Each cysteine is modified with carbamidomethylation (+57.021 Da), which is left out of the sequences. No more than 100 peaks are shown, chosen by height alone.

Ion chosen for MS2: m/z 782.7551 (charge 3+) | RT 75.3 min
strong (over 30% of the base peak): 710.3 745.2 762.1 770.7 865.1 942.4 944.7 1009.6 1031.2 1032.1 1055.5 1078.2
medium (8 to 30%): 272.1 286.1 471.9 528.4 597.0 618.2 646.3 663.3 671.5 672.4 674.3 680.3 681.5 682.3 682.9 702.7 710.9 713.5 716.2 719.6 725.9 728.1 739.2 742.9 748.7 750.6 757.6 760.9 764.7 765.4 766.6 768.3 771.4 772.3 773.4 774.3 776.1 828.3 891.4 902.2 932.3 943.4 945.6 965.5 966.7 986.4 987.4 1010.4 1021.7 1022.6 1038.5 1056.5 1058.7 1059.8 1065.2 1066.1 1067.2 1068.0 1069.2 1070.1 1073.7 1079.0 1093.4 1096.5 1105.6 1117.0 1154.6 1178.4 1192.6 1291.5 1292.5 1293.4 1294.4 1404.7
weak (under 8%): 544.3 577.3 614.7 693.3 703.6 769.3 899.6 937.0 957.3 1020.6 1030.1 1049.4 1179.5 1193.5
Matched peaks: 286.1 is y2, 544.3 is y4, 680.3 is y5, 942.4 is y7, 471.9 is y7^2+, 1055.5 is y8, 528.4 is y8^2+, 1154.6 is y9, 865.1 is y14^2+, 944.7 is y15^2+, 1009.6 is y16^2+, 1073.7 is y17^2+, 1117.0 is y18^2+, 745.2 is y18^3+, 618.2 is b5, 828.3 is b7, 1093.4 is b9, 1192.6 is b10, 597.0 is b10^2+, 1291.5 is b11, 646.3 is b11^2+, 1404.7 is b12, 902.2 is b15^2+, 966.7 is b16^2+, 1031.2 is b17^2+, 1096.5 is b18^2+, 663.3 is y5-17, 1038.5 is y8-17, 957.3 is b16-18^2+, 681.5 is y5 13C, 943.4 is y7 13C, 1056.5 is y8 13C, 1193.5 is b10 13C
Likeliest peptide: LSQECPIK[+8.0142]EVVLYVK[+8.0142]EEMK[+8.0142]
Chance of being right: 0.99
Error: -0.1 ppm; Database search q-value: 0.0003; From protein: eIF5-mimic protein 1 (BZW2, Q9Y6E2); Position in protein: 266-284; Species: Homo sapiens; Neutral mass: 2345.243 Da; Order not shown by the fragments: P6-I7, K8-E9, Y13-V14

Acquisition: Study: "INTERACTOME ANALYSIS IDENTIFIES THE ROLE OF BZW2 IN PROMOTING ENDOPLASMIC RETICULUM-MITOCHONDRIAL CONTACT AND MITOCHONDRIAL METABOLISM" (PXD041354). The sample analysed here came from Homo sapiens. Sample details: strain: HEK293; material: cells; genotype: stable BZW2 expression; extract: anti-FLAG immunoprecipitation. Peptides were produced with trypsin as the protease. Fragmentation by CID; spectra measured on Orbitrap Fusion. Fragment tolerance: 0.5 m/z.